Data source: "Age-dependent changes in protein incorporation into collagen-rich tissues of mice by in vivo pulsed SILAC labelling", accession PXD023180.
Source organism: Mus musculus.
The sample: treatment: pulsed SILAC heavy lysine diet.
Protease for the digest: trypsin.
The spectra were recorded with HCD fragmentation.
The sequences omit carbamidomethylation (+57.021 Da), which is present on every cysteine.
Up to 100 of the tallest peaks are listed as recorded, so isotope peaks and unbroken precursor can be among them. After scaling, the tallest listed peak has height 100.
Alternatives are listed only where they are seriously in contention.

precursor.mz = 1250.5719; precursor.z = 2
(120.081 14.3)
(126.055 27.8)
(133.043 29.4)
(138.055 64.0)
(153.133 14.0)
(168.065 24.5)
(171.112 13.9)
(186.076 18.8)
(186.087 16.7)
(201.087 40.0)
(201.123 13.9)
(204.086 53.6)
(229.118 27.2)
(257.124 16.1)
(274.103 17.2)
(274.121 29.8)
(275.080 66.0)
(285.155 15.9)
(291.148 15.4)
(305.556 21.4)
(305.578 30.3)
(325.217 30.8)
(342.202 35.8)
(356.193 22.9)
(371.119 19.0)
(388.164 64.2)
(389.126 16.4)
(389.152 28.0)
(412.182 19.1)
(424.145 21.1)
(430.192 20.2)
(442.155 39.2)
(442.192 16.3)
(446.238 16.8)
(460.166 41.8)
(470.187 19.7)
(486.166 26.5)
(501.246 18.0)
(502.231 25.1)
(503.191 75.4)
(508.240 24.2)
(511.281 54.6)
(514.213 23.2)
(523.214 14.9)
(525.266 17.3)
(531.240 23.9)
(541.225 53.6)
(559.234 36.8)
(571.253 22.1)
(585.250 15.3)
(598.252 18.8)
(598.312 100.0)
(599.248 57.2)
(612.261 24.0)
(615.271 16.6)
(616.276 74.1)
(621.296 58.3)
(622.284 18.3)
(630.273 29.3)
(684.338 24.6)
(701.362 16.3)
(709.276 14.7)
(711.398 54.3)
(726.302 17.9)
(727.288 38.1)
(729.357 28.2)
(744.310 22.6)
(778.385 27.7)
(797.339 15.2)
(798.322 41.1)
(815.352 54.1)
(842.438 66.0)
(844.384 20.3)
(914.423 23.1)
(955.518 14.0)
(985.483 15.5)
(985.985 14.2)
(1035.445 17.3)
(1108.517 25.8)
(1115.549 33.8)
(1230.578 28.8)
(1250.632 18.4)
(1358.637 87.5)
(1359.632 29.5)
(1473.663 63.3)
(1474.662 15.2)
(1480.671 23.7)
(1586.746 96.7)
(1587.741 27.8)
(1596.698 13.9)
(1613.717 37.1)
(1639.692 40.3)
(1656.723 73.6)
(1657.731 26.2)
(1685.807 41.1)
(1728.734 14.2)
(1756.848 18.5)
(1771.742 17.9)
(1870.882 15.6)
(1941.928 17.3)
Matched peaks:
| m/z | ion |
|---|---|
| 153.13 | y1 |
| 325.22 | y3 |
| 511.28 | y5 |
| 598.31 | y6 |
| 711.40 | y7 |
| 842.44 | y8 |
| 955.52 | y9 |
| 1115.55 | y10 |
| 1230.58 | y11 |
| 1358.64 | y13 |
| 1473.66 | y14 |
| 1586.75 | y15 |
| 1685.81 | y16 |
| 1756.85 | y17 |
| 1870.88 | y18 |
| 1941.93 | y19 |
| 201.09 | b2 |
| 460.17 | b5 |
| 559.23 | b6 |
| 630.27 | b7 |
| 744.31 | b8 |
| 815.35 | b9 |
| 914.42 | b10 |
| 442.16 | b5-H2O |
| 541.23 | b6-H2O |
| 612.26 | b7-H2O |
| 726.30 | b8-H2O |
| 727.29 | b8-NH3 |
| 797.34 | b9-H2O |
| 798.32 | b9-NH3 |
| 531.24 | a6 |
| 171.11 | internal VA |
| 186.09 | internal AN |
| 201.12 | internal LS |
| 229.12 | internal LD |
| 257.12 | internal ANA |
| 274.10 | internal EGS |
| 274.12 | internal CI |
| 285.16 | internal VAN |
| 356.19 | internal VANA |
| 389.13 | internal EGSD |
| 133.04 | immonium C(cam) |
| 1359.63 | y13 iso1 |
| 1474.66 | y14 iso1 |
| 1587.74 | y15 iso1 |
Candidate peptides:
1. AEGSDVANAVLDGADCIMLSGETAK[Label:13C(6)] - 90%
Elemental formula: C95[13C]6H168N28O41S2 | Monoisotopic mass: 2499.1564 Da | Mass error: -10.9 ppm | Share of listed intensity explained: 49% | Bond coverage: 18 of 24 | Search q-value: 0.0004 | Observed mass: 2499.129 Da | Order not fixed by the main ion series: A1-E2, G3-D5, G13-A14, G21-E22, T23-A24